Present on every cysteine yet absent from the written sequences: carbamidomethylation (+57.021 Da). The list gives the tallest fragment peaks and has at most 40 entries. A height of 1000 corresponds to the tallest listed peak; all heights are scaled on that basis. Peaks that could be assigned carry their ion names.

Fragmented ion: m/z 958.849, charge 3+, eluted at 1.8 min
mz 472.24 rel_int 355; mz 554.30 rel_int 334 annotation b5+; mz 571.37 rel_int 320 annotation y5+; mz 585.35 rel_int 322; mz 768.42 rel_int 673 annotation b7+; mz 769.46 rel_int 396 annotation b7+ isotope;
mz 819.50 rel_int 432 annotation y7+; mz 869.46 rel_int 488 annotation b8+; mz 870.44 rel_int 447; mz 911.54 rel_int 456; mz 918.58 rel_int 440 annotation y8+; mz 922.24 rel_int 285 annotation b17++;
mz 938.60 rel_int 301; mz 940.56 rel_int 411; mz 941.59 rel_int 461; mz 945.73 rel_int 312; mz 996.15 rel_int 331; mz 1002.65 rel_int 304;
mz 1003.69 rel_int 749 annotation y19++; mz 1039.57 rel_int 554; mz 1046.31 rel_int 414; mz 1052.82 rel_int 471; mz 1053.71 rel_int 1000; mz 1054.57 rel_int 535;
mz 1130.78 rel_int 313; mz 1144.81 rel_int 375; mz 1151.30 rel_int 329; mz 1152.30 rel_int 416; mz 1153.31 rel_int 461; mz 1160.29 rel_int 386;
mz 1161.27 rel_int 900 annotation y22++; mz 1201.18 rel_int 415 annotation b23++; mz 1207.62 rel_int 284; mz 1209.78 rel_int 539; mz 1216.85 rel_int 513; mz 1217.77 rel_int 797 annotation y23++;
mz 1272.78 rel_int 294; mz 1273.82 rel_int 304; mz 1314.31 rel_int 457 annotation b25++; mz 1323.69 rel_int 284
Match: DVLLLDVTPLSLGIETM[Dioxidation]GGVM[Oxidation]TPLITK 0.35

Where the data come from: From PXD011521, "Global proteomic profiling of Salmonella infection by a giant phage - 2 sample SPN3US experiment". The proteins had been digested by trypsin. Source instrument: LTQ Orbitrap Velos. Expect fragment mass errors of up to 0.5 m/z.